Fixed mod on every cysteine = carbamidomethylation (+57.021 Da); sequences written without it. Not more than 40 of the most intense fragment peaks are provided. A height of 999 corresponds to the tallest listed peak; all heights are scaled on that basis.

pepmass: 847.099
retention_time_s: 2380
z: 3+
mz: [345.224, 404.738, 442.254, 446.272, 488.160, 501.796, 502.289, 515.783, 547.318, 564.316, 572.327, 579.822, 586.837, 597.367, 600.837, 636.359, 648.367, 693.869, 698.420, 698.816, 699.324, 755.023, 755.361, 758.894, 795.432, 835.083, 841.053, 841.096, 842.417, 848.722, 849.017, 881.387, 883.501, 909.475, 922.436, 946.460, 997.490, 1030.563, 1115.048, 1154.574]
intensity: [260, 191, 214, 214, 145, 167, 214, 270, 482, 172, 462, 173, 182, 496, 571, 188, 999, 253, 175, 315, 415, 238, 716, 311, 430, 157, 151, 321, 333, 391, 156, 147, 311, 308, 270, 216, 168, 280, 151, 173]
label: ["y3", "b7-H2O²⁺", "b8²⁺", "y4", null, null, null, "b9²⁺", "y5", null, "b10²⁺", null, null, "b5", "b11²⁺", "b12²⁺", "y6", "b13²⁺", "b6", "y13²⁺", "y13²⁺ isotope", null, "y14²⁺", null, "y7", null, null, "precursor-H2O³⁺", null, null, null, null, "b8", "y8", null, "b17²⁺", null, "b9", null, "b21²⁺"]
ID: KQLNITQGFLGADEN(+0.98)NFTTTLGR
Estimated probability: 0.65
Competing matches: KQLNITQGFLGADENNFTTTLGR as its M+1 isotope - 0.25
Precursor neutral mass: 2538.275 Da

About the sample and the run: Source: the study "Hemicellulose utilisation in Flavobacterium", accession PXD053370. Sampled organism(s): Flavobacterium sp. F52. Recorded for this sample: strain: DSM2064 (UW101); material: whole cells; medium: minimal A medium with xyloglucan. Proteolysis: trypsin. The mass spectrometer used for acquisition was Orbitrap Fusion.